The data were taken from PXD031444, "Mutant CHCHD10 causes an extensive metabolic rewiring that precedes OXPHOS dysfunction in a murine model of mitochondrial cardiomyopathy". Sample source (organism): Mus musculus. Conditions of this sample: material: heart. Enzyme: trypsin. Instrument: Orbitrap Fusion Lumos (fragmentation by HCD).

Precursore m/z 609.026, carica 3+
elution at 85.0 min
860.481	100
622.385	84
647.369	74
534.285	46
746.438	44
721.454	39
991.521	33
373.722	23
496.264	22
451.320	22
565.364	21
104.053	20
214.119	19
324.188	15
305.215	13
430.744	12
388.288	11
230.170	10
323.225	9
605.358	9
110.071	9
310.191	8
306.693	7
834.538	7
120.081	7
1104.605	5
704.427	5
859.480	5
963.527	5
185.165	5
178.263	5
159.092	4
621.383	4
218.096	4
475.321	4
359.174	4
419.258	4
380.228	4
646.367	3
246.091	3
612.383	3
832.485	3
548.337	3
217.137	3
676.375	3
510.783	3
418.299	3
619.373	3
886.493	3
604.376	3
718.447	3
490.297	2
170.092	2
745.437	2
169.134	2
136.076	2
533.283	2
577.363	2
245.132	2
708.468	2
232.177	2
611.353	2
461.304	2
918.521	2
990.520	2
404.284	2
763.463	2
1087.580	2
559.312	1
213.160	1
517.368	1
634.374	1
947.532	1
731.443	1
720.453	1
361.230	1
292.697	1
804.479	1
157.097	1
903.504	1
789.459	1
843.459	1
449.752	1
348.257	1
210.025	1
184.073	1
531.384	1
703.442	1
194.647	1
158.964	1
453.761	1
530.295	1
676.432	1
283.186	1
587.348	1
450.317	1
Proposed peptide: (+304.21)-NDIVNMLVGNK(+304.21)
Posterior probability: 0.90
Chemical formula: C67[13C]14H139N17[15N]4O23S
Share of listed intensity explained: 72%
Protein match: Ras-related protein Rab-18 (Rab18, P35293)
Position in protein: 113-123
Precursor neutral mass: 1824.056 Da
Residues whose order the peaks leave open: none
Marked peaks:
- y(1)+, 451.320
- y(2)+, 565.364
- y(2)++, 283.186
- y(3)+, 622.385
- y(4)+, 721.454
- y(4)++, 361.230
- y(5)+, 834.538
- b(1)+, 419.258
- b(2)+, 534.285
- b(3)+, 647.369
- b(4)+, 746.438
- b(5)+, 860.481
- b(6)+, 991.521
- b(7)+, 1104.605
- y(2)-NH3+, 548.337
- y(3)-H2O+, 604.376
- y(3)-NH3+, 605.358
- y(4)-H2O+, 703.442
- y(4)-NH3+, 704.427
- b(5)-NH3+, 843.459
- b(7)-NH3+, 1087.580
- a(3)+, 619.373
- a(4)+, 718.447
- a(5)+, 832.485
- a(6)+, 963.527
- int(VG), 157.097
- int(IV-CO), 185.165
- int(IV), 213.160
- int(VN), 214.119
- int(ML-CO), 217.137
- int(NM-CO), 218.096
- int(ML), 245.132
- int(NM), 246.091
- int(NML), 359.174
- imm. M, 104.053
- whole tag, 305.215